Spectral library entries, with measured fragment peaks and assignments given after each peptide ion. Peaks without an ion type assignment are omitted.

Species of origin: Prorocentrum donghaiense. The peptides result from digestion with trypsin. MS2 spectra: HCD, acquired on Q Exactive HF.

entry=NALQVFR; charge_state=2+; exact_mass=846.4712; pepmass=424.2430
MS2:
101.071/40 (immonium Q)
120.081/263 (immonium F)
158.092/999 (a2)
175.119/414 (y1)
186.087/362 (b2)
242.150/60 (internal LQ)
299.169/149 (b3)
305.161/158 (y2-NH3)
322.187/167 (y2)
421.255/352 (y3)
531.301/66 (y4-H2O)
532.290/164 (y4-NH3)
549.313/686 (y4)
662.397/623 (y5)
733.437/47 (y6)
Confidence: 99%

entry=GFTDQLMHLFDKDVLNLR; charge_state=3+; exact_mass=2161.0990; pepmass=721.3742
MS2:
101.071/70 (immonium Q)
110.071/173 (immonium H)
120.081/784 (immonium F)
175.119/91 (y1)
177.102/999 (a2)
189.086/12 (internal TD-CO)
199.071/16 (internal TD-H2O)
205.097/278 (b2)
217.082/55 (internal TD)
223.155/46 (internal HL-CO)
242.149/14 (internal QL)
244.093/76 (internal DQ)
244.128/30 (internal DK)
251.150/69 (internal HL)
269.106/84 (internal MH)
288.133/28 (b3-H2O)
288.202/14 (y2)
306.145/67 (b3)
345.140/87 (internal TDQ)
357.175/39 (internal DQL)
382.189/85 (internal LMH)
402.244/57 (y3)
403.159/17 (b4-H2O)
458.224/34 (internal TDQL)
513.248/34 (b9-H2O++)
515.328/111 (y4)
614.398/194 (y5)
729.426/176 (y6)
857.522/128 (y7)
972.546/107 (y8)
1119.616/208 (y9)
1232.700/123 (y10)
1369.773/78 (y11)
1500.808/22 (y12)
Confidence: 99%

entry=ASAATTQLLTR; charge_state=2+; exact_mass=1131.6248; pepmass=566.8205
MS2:
101.071/140 (immonium Q)
131.081/329 (a2)
141.066/227 (b2-H2O)
159.076/425 (b2)
175.119/551 (y1)
212.103/999 (b3-H2O)
230.113/448 (b3)
276.166/257 (y2)
301.151/148 (b4)
389.250/191 (y3)
502.333/236 (y4)
630.392/310 (y5)
731.440/603 (y6)
832.488/825 (y7)
903.525/448 (y8)
974.562/221 (y9)
Confidence: 99%